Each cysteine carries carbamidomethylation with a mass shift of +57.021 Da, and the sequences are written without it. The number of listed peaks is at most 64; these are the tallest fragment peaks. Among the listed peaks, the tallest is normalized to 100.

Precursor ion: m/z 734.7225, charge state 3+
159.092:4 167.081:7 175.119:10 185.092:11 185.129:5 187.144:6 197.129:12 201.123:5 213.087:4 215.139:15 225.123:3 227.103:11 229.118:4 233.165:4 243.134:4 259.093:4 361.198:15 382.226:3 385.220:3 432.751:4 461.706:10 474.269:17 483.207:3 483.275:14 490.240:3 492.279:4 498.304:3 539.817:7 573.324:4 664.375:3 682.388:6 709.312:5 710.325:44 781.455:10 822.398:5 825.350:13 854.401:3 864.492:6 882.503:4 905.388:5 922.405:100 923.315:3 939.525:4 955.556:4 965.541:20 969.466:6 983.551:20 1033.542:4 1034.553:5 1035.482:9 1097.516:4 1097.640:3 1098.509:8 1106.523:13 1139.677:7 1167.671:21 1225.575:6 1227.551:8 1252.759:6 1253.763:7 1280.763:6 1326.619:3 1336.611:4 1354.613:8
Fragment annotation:
m/z 175.119: y1 +R
m/z 361.198: y2 +W
m/z 490.240: y3 +E
m/z 710.325: y5 +GY
m/z 825.350: y6 +D
m/z 922.405: y7 +P
m/z 461.706: y7 2+
m/z 1035.482: y8 +I
m/z 1106.523: y9 +A
m/z 229.118: b2 +DL
m/z 385.220: b3 +R
m/z 498.304: b4 +L
m/z 682.388: b6 +PS
m/z 781.455: b7 +V
m/z 882.503: b8 +T
m/z 983.551: b9 +T
m/z 492.279: b9 2+
m/z 1167.671: b11 +IA
m/z 1280.763: b12 +I
m/z 664.375: b6-H2O
m/z 382.226: b7-H2O 2+
m/z 864.492: b8-H2O
m/z 432.751: b8-H2O 2+
m/z 965.541: b9-H2O
m/z 483.275: b9-H2O 2+
m/z 539.817: b10-H2O 2+
m/z 201.123: a2
m/z 955.556: a9
m/z 1139.677: a11
m/z 1252.759: a12
m/z 167.081: int PS-H2O
m/z 185.092: int PS
m/z 185.129: int IA
m/z 187.144: int TI-CO
m/z 197.129: int TI-H2O
m/z 213.087: int PD
m/z 215.139: int TI
m/z 159.092: imm W
m/z 1253.763: a12 isotope
Peptide: DLRLPSVTTIAIPDGYEWR, probability 99%
Chemical formula: C100H156N26O30
Calculated mass: 2201.1481 Da
Mass error: -1.1 ppm
Intensity explained: 77%
Bonds covered: 15 of 18
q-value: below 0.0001
Order taken from the database: D1-L2, P5-S6, G15-Y16

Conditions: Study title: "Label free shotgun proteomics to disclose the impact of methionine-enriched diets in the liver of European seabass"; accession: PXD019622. Source organism: Dicentrarchus labrax. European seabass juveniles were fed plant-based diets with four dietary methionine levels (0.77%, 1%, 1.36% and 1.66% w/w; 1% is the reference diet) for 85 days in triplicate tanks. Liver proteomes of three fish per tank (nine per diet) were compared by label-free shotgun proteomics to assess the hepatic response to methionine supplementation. Conditions of this sample: material: liver; time: 85 days of feeding. Digestion was done with trypsin. The instrument was Q Exactive.